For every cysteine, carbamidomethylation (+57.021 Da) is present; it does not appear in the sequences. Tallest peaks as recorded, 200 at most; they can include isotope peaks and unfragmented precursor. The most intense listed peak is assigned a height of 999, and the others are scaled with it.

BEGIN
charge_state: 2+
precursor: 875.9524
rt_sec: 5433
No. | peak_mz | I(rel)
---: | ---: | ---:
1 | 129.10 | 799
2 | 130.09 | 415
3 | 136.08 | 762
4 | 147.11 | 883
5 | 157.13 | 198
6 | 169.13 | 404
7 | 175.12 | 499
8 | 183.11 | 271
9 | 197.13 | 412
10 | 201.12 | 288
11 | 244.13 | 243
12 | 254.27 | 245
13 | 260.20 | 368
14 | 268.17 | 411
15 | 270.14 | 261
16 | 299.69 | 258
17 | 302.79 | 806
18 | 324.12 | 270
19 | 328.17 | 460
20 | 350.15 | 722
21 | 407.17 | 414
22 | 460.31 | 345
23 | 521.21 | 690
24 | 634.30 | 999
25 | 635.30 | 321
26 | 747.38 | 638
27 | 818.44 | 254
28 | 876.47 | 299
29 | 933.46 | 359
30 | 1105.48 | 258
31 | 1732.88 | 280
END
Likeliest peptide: [Delta:H(2)C(2)]-DAHGNLLADGDSVTVIK 70% / none of these 30%
Observed mass: 1749.890 Da
Annotated peaks: 129.10 is y1-H2O, 130.09 is y1-NH3, 147.11 is y1, 183.11 is internal-VT-H2O, 201.12 is internal-VT, 260.20 is y2, 350.15 is b3, 407.17 is b4, 460.31 is y4, 521.21 is b5, 634.30 is b6, 635.30 is b6 isotope, 747.38 is b7, 1105.48 is b11

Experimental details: Species in the dataset: Candida albicans and Proteus mirabilis HI4320. Sample conditions: strain: HI4320; medium: KBM cell culture medium; treatment: none (unconditioned medium); time: 5 h. Cleaved with trypsin. The instrument was Q Exactive HF.